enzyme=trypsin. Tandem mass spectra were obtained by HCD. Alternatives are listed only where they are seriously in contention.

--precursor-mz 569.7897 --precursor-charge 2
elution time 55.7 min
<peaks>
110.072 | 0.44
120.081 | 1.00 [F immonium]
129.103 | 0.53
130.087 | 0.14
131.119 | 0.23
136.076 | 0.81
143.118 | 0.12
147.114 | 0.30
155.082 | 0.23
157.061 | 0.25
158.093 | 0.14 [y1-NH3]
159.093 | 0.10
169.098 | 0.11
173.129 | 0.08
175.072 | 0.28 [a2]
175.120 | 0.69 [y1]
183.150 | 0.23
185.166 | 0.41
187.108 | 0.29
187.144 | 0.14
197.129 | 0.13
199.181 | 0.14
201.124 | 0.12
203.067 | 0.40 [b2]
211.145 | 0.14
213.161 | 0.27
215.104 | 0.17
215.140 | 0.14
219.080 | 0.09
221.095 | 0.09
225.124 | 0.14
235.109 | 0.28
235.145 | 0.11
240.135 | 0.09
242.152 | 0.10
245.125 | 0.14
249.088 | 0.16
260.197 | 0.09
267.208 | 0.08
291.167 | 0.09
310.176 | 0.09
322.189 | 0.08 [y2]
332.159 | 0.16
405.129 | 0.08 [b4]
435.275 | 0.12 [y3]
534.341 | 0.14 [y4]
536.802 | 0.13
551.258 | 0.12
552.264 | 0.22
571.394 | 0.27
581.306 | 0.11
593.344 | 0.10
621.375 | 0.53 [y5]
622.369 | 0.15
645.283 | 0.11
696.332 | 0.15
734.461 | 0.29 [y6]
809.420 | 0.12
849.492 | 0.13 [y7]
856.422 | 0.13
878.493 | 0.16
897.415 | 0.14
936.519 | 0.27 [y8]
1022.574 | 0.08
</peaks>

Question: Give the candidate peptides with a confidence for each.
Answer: SDSDLSVLFR
Probability: 99%

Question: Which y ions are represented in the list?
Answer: y1, y2, y3, y4, y5, y6, y7 and y8.